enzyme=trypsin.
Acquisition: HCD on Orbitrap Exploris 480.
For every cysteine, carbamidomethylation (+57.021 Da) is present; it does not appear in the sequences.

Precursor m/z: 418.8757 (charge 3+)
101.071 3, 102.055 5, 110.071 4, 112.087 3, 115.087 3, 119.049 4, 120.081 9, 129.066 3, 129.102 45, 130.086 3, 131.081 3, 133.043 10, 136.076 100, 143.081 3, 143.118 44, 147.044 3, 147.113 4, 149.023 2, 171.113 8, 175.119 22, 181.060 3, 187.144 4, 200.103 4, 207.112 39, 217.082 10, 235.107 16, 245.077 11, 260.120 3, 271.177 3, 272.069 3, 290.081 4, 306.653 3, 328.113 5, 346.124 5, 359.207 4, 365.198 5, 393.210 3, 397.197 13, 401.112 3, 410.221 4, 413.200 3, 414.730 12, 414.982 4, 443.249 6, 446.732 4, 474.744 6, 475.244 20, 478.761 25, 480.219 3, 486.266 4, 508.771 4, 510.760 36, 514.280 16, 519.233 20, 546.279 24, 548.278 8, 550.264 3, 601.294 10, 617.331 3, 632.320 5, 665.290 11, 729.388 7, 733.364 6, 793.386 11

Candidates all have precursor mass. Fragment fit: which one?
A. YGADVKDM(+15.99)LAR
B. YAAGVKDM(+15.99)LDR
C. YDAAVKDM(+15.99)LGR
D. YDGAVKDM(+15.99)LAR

YAAGVKDM(+15.99)LDR, option B. Tally of matched b and y ions: 2 for A, 10 for B, 2 for C and 2 for D.

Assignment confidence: 99%
Interpreted peaks: y1 at 175.119, y4 at 550.264, y5 at 665.290, y6 at 793.386, y6 2+ at 397.197, y7 2+ at 446.732, y8 2+ at 475.244, y9 2+ at 510.760, y10 2+ at 546.279, b2 at 235.107, y4-CH4SO at 486.266, y5-CH4SO at 601.294, y6-CH4SO at 729.388, y6-CH4SO 2+ at 365.198, y7-CH4SO 2+ at 414.730, y9-CH4SO 2+ at 478.761, y10-CH4SO 2+ at 514.280, a2 at 207.112, p-NH3 3+ at 413.200, int. AG-CO at 101.071, int. AA-CO at 115.087, int. AG at 129.066, int. AA at 143.081, int. AAG at 200.103, immonium R-NH3 at 112.087, immonium Y at 136.076